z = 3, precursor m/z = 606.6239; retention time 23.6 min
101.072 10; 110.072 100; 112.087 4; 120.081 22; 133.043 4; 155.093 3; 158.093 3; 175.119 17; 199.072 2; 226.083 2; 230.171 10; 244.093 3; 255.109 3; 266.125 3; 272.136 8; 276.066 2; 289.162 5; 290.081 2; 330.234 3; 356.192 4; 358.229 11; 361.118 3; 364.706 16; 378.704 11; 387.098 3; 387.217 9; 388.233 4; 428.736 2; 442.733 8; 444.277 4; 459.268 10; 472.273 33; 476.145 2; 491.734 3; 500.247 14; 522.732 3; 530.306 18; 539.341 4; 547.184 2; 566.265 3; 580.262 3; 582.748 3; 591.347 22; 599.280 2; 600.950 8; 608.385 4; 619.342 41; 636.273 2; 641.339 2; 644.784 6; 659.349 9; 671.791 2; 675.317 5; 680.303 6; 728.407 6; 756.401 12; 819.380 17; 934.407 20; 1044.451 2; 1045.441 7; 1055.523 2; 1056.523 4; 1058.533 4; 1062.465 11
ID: [TMT6plex]-QNFHQDC[Carbamidomethyl]EAAVNR
Confidence in the match: 0.99
Modified residues: a TMT 6/10/11-plex tag on the N-terminus and carbamidomethylation on C7
Precursor error: +1.2 ppm
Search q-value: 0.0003
Protein match: Ferritin (FTH1, A0A669CI66)
Organism: Oreochromis niloticus
Measured neutral mass: 1816.850 Da
Residues whose order the peaks leave open: none
What each peak is: 101.072 is imm. Q | 110.072 is imm. H | 112.087 is imm. R-NH3 | 120.081 is imm. F | 133.043 is imm. C(cam) | 158.093 is y1-NH3 | 175.119 is y1 | 230.171 is whole tag | 244.093 is internal-QD | 266.125 is internal-HQ | 272.136 is y2-NH3 | 276.066 is internal-DC[Carbamidomethyl] | 289.162 is y2 | 290.081 is internal-C[Carbamidomethyl]E | 330.234 is a1 | 356.192 is internal-AAVN | 358.229 is b1 | 361.118 is internal-C[Carbamidomethyl]EA | 378.704 is b4(2+) | 388.233 is y3 | 442.733 is b5(2+) | 444.277 is a2 | 459.268 is y4 | 472.273 is b2 | 476.145 is internal-DC[Carbamidomethyl]EA | 491.734 is b6-NH3(2+) | 500.247 is b6(2+) | 522.732 is y9-H2O(2+) | 530.306 is y5 | 580.262 is b7(2+) | 591.347 is a3 | 600.950 is prec-NH3(3+) | 619.342 is b3 | 636.273 is b8-NH3(2+) | 641.339 is y6-H2O | 644.784 is b8(2+) | 659.349 is y6 | 671.791 is b9-NH3(2+) | 680.303 is b9(2+) | 728.407 is a4 | 756.401 is b4 | 819.380 is y7 | 934.407 is y8 | 1044.451 is y9-H2O | 1045.441 is y9-NH3 | 1062.465 is y9

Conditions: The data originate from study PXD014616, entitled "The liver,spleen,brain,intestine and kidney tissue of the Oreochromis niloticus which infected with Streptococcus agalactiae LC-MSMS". Sample from Oreochromis niloticus niloticus. Nile tilapia were infected with a virulent Streptococcus agalactiae strain (HN016) or its attenuated passage-derived strain (YM001), alongside uninfected controls, to study how the pathogen causes acute meningitis. Host tissues were analysed by TMT-labelled quantitative proteomics with high-pH peptide fractionation. Experimental condition: fraction: 5. Protein cleavage by trypsin. Instrument used: Q Exactive. Fragmentation used: HCD.